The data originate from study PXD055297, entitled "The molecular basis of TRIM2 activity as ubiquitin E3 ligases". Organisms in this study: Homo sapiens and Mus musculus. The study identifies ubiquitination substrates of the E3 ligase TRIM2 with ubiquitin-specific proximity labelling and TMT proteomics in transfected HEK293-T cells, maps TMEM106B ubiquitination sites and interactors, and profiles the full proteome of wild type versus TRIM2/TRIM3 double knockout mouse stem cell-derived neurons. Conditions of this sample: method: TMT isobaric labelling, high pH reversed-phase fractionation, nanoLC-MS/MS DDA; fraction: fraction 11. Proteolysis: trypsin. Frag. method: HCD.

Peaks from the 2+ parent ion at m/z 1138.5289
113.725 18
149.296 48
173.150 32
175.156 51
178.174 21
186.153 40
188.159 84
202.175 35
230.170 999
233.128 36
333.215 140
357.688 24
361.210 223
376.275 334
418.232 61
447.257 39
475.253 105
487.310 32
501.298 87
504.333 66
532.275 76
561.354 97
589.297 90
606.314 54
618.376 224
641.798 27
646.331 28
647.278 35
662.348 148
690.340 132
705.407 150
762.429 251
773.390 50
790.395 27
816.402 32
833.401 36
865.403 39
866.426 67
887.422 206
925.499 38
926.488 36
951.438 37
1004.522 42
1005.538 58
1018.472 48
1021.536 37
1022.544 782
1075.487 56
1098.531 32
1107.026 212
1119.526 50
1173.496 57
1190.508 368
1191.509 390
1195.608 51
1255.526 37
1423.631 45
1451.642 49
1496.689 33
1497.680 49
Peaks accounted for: 376.275 = y1, 504.333 = y2, 561.354 = y3, 618.376 = y4, 705.407 = y5, 762.429 = y6, 925.499 = y7, 1022.544 = y8, 361.210 = b1, 418.232 = b2, 475.253 = b3, 532.275 = b4, 589.297 = b5, 690.340 = b6, 487.310 = y2-NH3, 1075.487 = b10-CH4SO, 1190.508 = b11-CH4SO, 333.215 = a1, 447.257 = a3, 662.348 = a6, 230.170 = intact tag, 1191.509 = b11-CH4SO isotope
Sequence: (tmt)-MGGGGTMNM(ox)GDPYGSGGQK(tmt)
Reliability: 0.55
Not ruled out: (tmt)-MGGGGTM(ox)NMGDPYGSGGQK(tmt) 0.40
The doubt is over which residue is modified.
Protein: Splicing factor, proline- and glutamine-rich (Sfpq, Q8VIJ6); Location: 604-622; Observed mass: 2275.043 Da